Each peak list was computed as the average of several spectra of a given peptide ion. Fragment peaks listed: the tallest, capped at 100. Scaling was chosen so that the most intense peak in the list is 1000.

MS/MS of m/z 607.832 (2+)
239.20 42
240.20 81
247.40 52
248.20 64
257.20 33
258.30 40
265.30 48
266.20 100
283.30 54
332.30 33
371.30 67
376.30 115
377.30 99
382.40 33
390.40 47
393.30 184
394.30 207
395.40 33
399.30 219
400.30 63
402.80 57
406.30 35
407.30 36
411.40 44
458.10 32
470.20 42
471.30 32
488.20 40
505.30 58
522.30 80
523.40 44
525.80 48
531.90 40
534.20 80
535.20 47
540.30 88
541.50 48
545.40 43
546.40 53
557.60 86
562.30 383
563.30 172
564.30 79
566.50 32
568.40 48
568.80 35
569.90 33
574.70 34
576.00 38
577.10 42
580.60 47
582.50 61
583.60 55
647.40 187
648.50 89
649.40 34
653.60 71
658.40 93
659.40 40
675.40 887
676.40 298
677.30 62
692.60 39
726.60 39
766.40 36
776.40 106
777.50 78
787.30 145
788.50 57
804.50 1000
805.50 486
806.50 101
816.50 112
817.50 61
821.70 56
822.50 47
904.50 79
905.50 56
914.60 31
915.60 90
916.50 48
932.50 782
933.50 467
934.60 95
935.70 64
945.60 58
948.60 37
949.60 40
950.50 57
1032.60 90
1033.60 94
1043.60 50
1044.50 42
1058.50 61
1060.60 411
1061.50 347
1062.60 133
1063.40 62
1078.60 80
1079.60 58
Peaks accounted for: 562.30 (y4), 675.40 (y5), 804.50 (y6), 933.50 (y7), 540.30 (b5), 257.20 (y2-18), 658.40 (y5-17), 393.30 (b4-18), 522.30 (b5-18), 766.40 (b7-18), 563.30 (y4+i), 659.40 (y5-17+i), 676.40 (y5+i), 805.50 (y6+i), 934.60 (y7+i)
Possible identities:
#1 LPAEELMRQK [0.99]
Mods: none
Theoretical neutral mass: 1213.6489 Da
Explained intensity: 39%
Backbone bonds with an ion: 4 of 9
Protein match: ATPase with bromodomain protein abo2 (abo2, Q9C0W2)
Position in protein: 685-694
Stretches of unproven order: L1-A3, M7-K10

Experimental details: Organism of origin: Schizosaccharomyces pombe. Fragmentation used: CID. Expect fragment mass errors of up to 0.5 m/z.